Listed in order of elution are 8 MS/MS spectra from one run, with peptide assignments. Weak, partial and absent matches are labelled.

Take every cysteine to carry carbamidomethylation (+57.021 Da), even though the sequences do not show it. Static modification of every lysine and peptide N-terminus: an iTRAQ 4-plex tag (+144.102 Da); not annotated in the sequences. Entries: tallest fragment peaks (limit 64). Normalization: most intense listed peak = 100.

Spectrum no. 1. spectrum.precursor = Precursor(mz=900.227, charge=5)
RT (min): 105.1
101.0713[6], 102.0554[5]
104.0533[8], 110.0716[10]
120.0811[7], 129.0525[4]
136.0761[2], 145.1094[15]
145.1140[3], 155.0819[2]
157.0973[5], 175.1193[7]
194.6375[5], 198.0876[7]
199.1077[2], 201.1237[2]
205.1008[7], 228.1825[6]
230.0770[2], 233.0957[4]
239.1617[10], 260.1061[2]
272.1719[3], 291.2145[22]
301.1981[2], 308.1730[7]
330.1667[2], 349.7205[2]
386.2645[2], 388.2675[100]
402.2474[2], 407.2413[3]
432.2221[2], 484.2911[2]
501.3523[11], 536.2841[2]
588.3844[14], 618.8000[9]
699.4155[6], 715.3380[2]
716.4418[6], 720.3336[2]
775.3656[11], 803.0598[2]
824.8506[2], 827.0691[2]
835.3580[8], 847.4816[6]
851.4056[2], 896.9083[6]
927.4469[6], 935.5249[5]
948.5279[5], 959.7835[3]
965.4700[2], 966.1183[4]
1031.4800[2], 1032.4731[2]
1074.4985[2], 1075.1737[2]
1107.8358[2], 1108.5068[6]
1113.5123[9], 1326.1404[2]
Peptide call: YVES[Phospho]DDEKPTDENVNEKAATENSENDITMQSLPK
How sure: 98%
Share of listed intensity explained: 69%; Stretches of unproven order: S4-N25, D26-I27
Fragment matches: 101.07 (Imm-Q), 102.06 (Imm-E), 104.05 (Imm-M), 136.08 (Imm-Y), 145.11 (tag ion), 194.64 (y2²⁺), 199.11 (int(PT)), 201.12 (int(SL)), 205.10 (int(TM-CO)), 230.08 (int(ND)), 233.10 (int(TM)), 260.11 (int(MQ)), 291.21 (y1), 308.17 (b1), 330.17 (int(DIT)), 349.72 (y5-H2O²⁺), 388.27 (y2), 402.25 (int(EK)), 407.24 (b2), 501.35 (y3), 536.28 (b3), 588.38 (y4), 618.80 (b8-H3PO4²⁺), 699.42 (y5-NH3), 716.44 (y5), 720.33 (b5-H3PO4), 775.37 (b11-H3PO4²⁺), 835.36 (b6-H3PO4), 847.48 (y6), 896.91 (b13-H3PO4²⁺), 948.53 (y7), 1107.84 (b25³⁺)

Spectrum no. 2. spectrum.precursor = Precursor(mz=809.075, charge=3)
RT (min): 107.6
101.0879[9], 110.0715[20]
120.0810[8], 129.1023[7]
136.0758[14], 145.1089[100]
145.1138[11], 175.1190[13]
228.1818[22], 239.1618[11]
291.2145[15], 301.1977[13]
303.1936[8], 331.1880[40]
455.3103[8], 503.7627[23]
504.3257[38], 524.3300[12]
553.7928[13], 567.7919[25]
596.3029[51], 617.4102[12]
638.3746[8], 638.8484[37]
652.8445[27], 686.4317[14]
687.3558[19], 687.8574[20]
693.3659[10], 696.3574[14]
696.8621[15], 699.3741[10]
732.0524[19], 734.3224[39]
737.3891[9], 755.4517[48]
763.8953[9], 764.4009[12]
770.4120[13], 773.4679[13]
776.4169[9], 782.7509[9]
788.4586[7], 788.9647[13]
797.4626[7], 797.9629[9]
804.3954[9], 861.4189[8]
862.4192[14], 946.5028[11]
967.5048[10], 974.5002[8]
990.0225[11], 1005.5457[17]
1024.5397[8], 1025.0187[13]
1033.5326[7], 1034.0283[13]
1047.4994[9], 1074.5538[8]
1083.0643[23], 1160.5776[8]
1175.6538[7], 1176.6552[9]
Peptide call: WSSNDKQGLSYSS[Phospho]LKNV
How sure: 60%
Next best: WSSNDKQGLSYS[Phospho]SLKNV, probability 25%; WSSNDKQGLS[Phospho]YSSLKNV, probability 10%
Fragment matches, taking the likeliest candidate: 136.08 (Imm-Y), 145.11 (tag ion), 303.19 (a1), 331.19 (b1), 503.76 (b6²⁺), 504.33 (y3), 567.79 (b7²⁺), 596.30 (b8²⁺), 617.41 (y4), 652.84 (b9²⁺), 686.43 (y5-H3PO4), 687.36 (b10-H2O²⁺), 687.86 (b10-H2O²⁺ isotope), 696.36 (b10²⁺), 696.86 (b10²⁺ isotope), 734.32 (b5), 773.47 (y6-H3PO4), 776.42 (precursor-H3PO4³⁺), 797.46 (y12-H3PO4²⁺), 797.96 (y12-H3PO4²⁺ isotope)

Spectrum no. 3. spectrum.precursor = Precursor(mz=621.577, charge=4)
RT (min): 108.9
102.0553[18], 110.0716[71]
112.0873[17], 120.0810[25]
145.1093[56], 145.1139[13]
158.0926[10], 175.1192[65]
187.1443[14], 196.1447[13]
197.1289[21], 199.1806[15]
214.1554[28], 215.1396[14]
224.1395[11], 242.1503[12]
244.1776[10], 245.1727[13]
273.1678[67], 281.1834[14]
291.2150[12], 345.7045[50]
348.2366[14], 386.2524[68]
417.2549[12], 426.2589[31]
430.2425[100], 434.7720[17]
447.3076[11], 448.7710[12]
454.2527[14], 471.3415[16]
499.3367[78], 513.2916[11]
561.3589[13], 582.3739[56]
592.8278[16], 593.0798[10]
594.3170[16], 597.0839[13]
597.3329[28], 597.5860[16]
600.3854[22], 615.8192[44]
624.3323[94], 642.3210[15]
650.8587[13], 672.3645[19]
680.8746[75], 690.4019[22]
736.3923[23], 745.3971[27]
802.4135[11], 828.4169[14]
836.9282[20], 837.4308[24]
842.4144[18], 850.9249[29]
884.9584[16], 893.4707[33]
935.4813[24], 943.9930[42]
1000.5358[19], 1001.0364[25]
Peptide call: QLLTLS[Phospho]NELSQARDENKR
How sure: 99%
Share of listed intensity explained: 66%; Stretches of unproven order: L5-S6, S10-D14, N16-K17
Fragment matches: 102.06 (Imm-E), 112.09 (Imm-R-NH3), 145.11 (tag ion), 158.09 (y1-NH3), 175.12 (y1), 187.14 (int(LT-CO)), 197.13 (int(LT-H2O)), 215.14 (int(LT)), 245.17 (a1), 273.17 (b1), 281.18 (y3²⁺), 345.70 (y4²⁺), 386.25 (b2), 454.25 (y10³⁺), 471.34 (a3), 499.34 (b3), 561.36 (y3), 582.37 (b4-H2O), 597.08 (precursor-H3PO4⁴⁺), 597.33 (precursor-H3PO4⁴⁺ isotope), 597.59 (precursor-H3PO4⁴⁺ 2nd isotope), 600.39 (b4), 615.82 (y9-NH3²⁺), 624.33 (y9²⁺), 672.36 (y10-NH3²⁺), 680.87 (y10²⁺), 690.40 (y4), 736.39 (y11-H2O²⁺), 745.40 (y11²⁺), 802.41 (y12²⁺), 836.93 (y13-H3PO4²⁺), 837.43 (y13-H3PO4²⁺ isotope), 893.47 (y14-H3PO4²⁺), 943.99 (y15-H3PO4²⁺), 1000.54 (y16-H3PO4²⁺), 1001.04 (y16-H3PO4²⁺ isotope)

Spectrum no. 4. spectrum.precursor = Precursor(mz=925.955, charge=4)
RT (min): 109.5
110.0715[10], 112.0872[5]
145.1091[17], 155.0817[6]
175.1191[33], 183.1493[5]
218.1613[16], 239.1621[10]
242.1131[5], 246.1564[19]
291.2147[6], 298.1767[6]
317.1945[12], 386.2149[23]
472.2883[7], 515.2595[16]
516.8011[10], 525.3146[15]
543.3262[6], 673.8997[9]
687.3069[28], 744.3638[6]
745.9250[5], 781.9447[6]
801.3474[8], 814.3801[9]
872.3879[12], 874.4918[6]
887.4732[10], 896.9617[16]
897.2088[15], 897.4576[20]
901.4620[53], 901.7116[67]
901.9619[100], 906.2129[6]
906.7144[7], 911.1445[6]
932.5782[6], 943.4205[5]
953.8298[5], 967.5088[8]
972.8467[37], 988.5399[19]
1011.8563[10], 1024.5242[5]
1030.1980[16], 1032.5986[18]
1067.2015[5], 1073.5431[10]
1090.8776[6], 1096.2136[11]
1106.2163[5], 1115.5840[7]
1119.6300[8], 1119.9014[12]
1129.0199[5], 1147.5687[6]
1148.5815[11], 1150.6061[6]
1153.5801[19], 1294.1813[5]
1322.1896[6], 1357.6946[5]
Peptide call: TAS[Phospho]EGDGGAAGGAGTAGGRPMSVAGSPLSPGPVRAPLSR
How sure: 90%
Share of listed intensity explained: 72%; Stretches of unproven order: S3-E4, G5-D6, G8-A9, G11-R19, P20-M21, S22-A24, G25-S26, P27-S29, P30-R34, P36-S38
Fragment matches: 112.09 (Imm-R-NH3), 145.11 (tag ion), 155.08 (int(PG)), 175.12 (y1), 218.16 (a1), 242.11 (int(GSP)), 246.16 (b1), 298.18 (int(SPL)), 317.19 (b2), 386.21 (b3-H3PO4), 472.29 (y4), 515.26 (b4-H3PO4), 516.80 (y10-NH3²⁺), 525.31 (y10²⁺), 543.33 (y5), 673.90 (y13²⁺), 687.31 (b6-H3PO4), 745.93 (y15²⁺), 801.35 (b8-H3PO4), 814.38 (b19-H3PO4²⁺), 872.39 (b9-H3PO4), 874.49 (y18²⁺), 887.47 (y29³⁺), 901.46 (precursor-H3PO4⁴⁺), 901.71 (precursor-H3PO4⁴⁺ isotope), 901.96 (precursor-H3PO4⁴⁺ 2nd isotope), 911.14 (y30³⁺), 943.42 (b10-H3PO4), 953.83 (y32³⁺), 972.85 (y33³⁺), 988.54 (y20²⁺), 1030.20 (y35³⁺), 1032.60 (y10-NH3), 1119.63 (y11-NH3), 1129.02 (b26-H3PO4²⁺), 1322.19 (y29-NH3²⁺)

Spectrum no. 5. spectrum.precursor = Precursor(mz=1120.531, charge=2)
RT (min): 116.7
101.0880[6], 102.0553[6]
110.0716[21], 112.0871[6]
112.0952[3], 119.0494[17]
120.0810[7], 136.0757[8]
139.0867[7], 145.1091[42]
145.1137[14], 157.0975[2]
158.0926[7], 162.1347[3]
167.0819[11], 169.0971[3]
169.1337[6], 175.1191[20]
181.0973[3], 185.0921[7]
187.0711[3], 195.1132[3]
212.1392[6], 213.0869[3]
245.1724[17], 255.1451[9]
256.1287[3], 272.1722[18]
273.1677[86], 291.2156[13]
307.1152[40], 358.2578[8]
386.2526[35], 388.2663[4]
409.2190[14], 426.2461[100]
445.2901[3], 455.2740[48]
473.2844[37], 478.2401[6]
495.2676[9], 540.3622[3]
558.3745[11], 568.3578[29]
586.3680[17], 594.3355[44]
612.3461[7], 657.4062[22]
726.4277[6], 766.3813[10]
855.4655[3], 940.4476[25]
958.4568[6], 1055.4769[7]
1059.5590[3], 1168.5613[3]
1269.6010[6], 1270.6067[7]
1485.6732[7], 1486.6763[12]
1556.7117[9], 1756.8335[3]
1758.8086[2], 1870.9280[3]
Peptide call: QISLASETLDSSGDVS[Phospho]PGPR
How sure: 98%
Share of listed intensity explained: 76%; Stretches of unproven order: S6-S16, P17-G18
Fragment matches: 102.06 (Imm-E), 112.09 (Imm-R-NH3), 145.11 (tag ion), 158.09 (y1-NH3), 175.12 (y1), 245.17 (a1), 255.15 (y2-NH3), 272.17 (y2), 273.17 (b1), 358.26 (a2), 386.25 (b2), 409.22 (y4-NH3), 426.25 (y4), 445.29 (a3), 455.27 (b3-H2O), 473.28 (b3), 495.27 (y5-H3PO4), 558.37 (a4), 568.36 (b4-H2O), 586.37 (b4), 594.34 (y6-H3PO4), 657.41 (b5), 726.43 (b6-H2O), 766.38 (y8-H3PO4), 855.47 (b7-H2O), 940.45 (y10-H3PO4), 1055.48 (y11-H3PO4), 1168.56 (y12-H3PO4), 1269.60 (y13-H3PO4), 1270.61 (y13-H3PO4 isotope), 1485.67 (y15-H3PO4), 1486.68 (y15-H3PO4 isotope), 1556.71 (y16-H3PO4), 1756.83 (y18-H3PO4), 1870.93 (b18-H3PO4)

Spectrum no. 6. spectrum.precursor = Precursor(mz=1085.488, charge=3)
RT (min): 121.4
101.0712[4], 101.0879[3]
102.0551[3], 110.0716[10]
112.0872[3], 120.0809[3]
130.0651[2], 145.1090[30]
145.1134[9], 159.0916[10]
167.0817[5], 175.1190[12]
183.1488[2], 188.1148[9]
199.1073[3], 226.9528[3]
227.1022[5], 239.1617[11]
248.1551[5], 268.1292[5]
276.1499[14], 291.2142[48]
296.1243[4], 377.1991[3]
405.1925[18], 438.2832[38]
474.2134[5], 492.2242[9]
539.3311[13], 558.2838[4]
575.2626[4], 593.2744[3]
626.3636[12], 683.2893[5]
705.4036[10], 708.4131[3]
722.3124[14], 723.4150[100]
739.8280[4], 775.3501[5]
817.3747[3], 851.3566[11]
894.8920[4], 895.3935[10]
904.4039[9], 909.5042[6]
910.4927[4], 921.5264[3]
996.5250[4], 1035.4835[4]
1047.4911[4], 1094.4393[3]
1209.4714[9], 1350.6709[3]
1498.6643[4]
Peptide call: MESTEENEDRLATSS[Phospho]PEQSWPSTFK
How sure: 70%
Next best: MESTEENEDRLATS[Phospho]SPEQSWPSTFK, probability 15%; MESTEENEDRLAT[Phospho]SSPEQSWPSTFK, probability 10%
Fragment matches, taking the likeliest candidate: 101.07 (Imm-Q), 102.06 (Imm-E), 112.09 (Imm-R-NH3), 120.08 (Imm-F), 145.11 (tag ion), 159.09 (Imm-W), 199.11 (int(PE-CO)), 227.10 (int(PE)), 248.16 (a1), 276.15 (b1), 291.21 (y1), 377.20 (a2), 405.19 (b2), 438.28 (y2), 474.21 (b3-H2O), 492.22 (b3), 539.33 (y3), 575.26 (b4-H2O), 593.27 (b4), 626.36 (y4), 683.29 (b10²⁺), 705.40 (y5-H2O), 722.31 (b5), 723.42 (y5), 739.83 (b11²⁺), 775.35 (b12²⁺), 851.36 (b6), 996.53 (y7), 1094.44 (b8), 1209.47 (b9), 1350.67 (y10)

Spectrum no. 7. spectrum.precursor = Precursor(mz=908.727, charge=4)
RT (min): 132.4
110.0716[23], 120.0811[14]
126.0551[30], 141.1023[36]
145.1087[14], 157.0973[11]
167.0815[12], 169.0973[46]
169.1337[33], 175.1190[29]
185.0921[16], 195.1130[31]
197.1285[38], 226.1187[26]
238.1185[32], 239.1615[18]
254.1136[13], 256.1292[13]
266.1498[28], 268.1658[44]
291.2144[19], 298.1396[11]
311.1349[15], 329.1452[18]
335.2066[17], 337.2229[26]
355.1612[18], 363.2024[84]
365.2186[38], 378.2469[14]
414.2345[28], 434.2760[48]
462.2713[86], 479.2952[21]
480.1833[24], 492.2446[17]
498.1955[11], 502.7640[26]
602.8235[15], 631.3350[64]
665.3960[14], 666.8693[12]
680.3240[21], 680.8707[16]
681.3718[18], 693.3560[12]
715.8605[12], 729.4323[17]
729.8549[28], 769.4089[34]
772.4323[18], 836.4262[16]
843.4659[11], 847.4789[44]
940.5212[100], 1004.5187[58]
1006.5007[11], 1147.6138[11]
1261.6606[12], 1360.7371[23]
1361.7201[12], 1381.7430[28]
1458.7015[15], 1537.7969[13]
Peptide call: KLS[Phospho]TTGSSDGGVPVAPPPAVPSSGLPASVM[Oxidation]TNIR
How sure: 20%
Next best: KLST[Phospho]TGSSDGGVPVAPPPAVPSSGLPASVM[Oxidation]TNIR, probability 10%; KLSTTGS[Phospho]SDGGVPVAPPPAVPSSGLPASVM[Oxidation]TNIR, probability 10%; KLSTT[Phospho]GSSDGGVPVAPPPAVPSSGLPASVM[Oxidation]TNIR, probability 10%; anything else, probability 50%
Fragment matches, taking the likeliest candidate: 145.11 (tag ion), 175.12 (y1), 238.12 (int(PAS-H2O)), 256.13 (int(PAS)), 266.15 (int(APP)), 268.17 (int(PVA)), 329.15 (int(DGGV)), 363.20 (int(APPP)), 365.22 (int(PVAP)), 462.27 (int(PVAPP)), 502.76 (y9²⁺), 602.82 (b10-H3PO4²⁺), 631.34 (y12²⁺), 680.32 (b11²⁺), 680.87 (b12-H3PO4²⁺), 681.37 (b12-H3PO4²⁺ isotope), 729.85 (b12²⁺), 772.43 (y7-CH4SO), 836.43 (y7), 843.47 (y8-CH4SO), 940.52 (y9-CH4SO), 1004.52 (y9), 1147.61 (b9-H3PO4), 1261.66 (y12), 1360.74 (b12-H3PO4), 1381.74 (y14-CH4SO), 1458.70 (b12)

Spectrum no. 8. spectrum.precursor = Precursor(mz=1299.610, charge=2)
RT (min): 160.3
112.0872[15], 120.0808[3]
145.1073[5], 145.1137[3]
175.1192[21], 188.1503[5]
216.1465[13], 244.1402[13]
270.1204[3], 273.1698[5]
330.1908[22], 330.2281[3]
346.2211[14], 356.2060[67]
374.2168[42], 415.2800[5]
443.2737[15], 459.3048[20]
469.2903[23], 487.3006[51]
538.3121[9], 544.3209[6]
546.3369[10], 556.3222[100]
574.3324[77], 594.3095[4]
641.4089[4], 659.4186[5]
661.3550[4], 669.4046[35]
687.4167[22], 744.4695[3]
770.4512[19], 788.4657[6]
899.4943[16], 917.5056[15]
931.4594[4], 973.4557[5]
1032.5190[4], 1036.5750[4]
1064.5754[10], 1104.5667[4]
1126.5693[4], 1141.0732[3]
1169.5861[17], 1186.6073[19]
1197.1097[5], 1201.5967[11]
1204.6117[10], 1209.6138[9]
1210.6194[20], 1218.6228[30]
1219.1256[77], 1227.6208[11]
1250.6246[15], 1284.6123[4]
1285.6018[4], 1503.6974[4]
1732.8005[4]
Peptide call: AGTLSITEFADM[Oxidation]LSGNAGGFRS[Phospho]R
How sure: 95%
Share of listed intensity explained: 64%; Stretches of unproven order: A10-S22
Fragment matches: 112.09 (Imm-R-NH3), 120.08 (Imm-F), 175.12 (y1), 188.15 (a1), 216.15 (b1), 244.14 (y2-H3PO4), 273.17 (b2), 346.22 (a3), 356.21 (b3-H2O), 374.22 (b3), 459.30 (a4), 469.29 (b4-H2O), 487.30 (b4), 546.34 (a5), 556.32 (b5-H2O), 574.33 (b5), 659.42 (a6), 661.36 (y6-H3PO4), 669.40 (b6-H2O), 687.42 (b6), 770.45 (b7-H2O), 788.47 (b7), 899.49 (b8-H2O), 917.51 (b8), 1036.58 (a9), 1064.58 (b9)

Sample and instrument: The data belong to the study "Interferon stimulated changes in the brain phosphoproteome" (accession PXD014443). The sample originates from Mus musculus. Sample conditions: material: primary astrocytes; extract: singly phosphorylated peptides; fraction: 2. Peptides were generated by digestion with trypsin. Instrument | Q Exactive.